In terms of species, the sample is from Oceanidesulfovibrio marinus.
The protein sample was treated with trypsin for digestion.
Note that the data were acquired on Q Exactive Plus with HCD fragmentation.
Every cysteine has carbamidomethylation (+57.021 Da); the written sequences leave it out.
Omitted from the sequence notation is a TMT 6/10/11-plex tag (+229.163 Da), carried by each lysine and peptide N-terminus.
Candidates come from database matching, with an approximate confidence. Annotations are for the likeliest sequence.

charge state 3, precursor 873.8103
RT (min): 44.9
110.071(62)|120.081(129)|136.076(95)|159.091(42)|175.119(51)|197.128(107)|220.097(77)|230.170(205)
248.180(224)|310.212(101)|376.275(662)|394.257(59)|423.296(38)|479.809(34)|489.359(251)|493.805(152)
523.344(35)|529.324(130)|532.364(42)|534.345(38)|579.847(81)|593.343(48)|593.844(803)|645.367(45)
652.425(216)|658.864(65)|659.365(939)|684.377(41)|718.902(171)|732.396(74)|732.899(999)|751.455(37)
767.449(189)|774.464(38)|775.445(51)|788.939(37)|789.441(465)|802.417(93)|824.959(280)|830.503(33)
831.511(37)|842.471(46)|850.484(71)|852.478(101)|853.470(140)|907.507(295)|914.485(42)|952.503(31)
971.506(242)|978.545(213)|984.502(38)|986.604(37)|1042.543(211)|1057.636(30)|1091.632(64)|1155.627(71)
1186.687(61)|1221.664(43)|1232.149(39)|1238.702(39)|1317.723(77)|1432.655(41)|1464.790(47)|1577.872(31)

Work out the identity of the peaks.
imm. F 120.081
imm. Y 136.076
cleaved tag 230.170
y(1) 376.275
b(3)++ 394.257
y(2) 489.359
b(5)++ 493.805
b(6)++ 529.324
b(7)++ 593.844
y(3) 652.425
b(8)++ 659.365
b(9)++ 732.899
y(4) 767.449
b(10)++ 789.441
b(11)++ 824.959
y(5)-CH4SO 850.484
parent-CH4SO+++ 852.478
b(12)++ 853.470
y(6)-CH4SO 907.507
y(5) 914.485
y(6) 971.506
y(7)-CH4SO 978.545
b(14)++ 984.502
b(5) 986.604
y(7) 1042.543
b(6) 1057.636
y(8)-CH4SO 1091.632
y(8) 1155.627
b(7) 1186.687
y(9)-CH4SO 1238.702
b(8) 1317.723
b(9) 1464.790
b(10) 1577.872

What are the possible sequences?
KAEAQAEMFLAGM[Oxidation]DYIK
Assignment confidence: 0.99
Alternative assignments: none